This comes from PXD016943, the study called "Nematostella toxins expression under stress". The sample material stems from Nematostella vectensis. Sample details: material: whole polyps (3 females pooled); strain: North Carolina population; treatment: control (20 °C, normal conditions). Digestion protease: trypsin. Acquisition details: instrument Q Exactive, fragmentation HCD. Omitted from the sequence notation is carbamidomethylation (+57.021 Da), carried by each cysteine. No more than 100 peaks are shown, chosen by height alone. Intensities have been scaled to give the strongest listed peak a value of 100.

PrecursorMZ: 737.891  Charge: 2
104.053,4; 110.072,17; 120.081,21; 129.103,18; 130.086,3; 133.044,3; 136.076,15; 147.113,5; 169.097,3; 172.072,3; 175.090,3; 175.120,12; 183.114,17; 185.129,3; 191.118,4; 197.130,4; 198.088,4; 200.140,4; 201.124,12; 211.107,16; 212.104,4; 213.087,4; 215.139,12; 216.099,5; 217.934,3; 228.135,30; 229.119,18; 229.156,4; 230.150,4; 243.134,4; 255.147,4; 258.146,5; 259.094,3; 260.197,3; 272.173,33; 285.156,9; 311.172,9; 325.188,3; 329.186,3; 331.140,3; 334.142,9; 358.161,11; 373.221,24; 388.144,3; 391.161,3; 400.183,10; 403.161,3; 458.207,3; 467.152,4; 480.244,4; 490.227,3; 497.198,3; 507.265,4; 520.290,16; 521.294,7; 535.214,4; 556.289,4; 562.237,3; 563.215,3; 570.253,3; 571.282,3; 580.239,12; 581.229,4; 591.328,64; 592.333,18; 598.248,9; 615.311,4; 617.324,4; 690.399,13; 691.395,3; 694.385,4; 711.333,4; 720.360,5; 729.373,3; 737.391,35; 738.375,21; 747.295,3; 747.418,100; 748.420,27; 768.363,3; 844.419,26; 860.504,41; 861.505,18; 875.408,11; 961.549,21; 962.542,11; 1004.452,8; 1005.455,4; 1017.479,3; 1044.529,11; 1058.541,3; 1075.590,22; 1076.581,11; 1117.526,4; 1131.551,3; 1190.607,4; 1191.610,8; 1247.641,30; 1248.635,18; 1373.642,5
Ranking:
1. LNGDNTLGVAFTPR: very strong, 99%
Modifications: none
Share of listed intensity explained: 57%
Bond coverage: 12 of 13
Protein: Calponin-homology (CH) domain-containing protein (NEMVEDRAFT_v1g239614, A7RNL3)
Location: 2468-2481
Observed mass: 1473.767 Da
Residues the ladder does not order: L1-N2
Peak labels:
imm(F): 120.081
int. NG: 172.072
y1: 175.120
int. TL-18: 197.130
int. NT-18: 198.088
a2: 200.140
b2-17: 211.107
int. TL: 215.139
int. NT: 216.099
b2: 228.135
y2-17: 255.147
y2: 272.173
b3: 285.156
y3: 373.221
int. GDNT: 388.144
b4: 400.183
b5-17: 497.198
y4: 520.290
y4 iso1: 521.294
y5: 591.328
y5 iso1: 592.333
b6-17: 598.248
y6: 690.399
b7-17: 711.333
prec-17(2+): 729.373
y7: 747.418
y7 iso1: 748.420
y8: 860.504
y8 iso1: 861.505
y9: 961.549
y10: 1075.590
y12: 1247.641
y12 iso1: 1248.635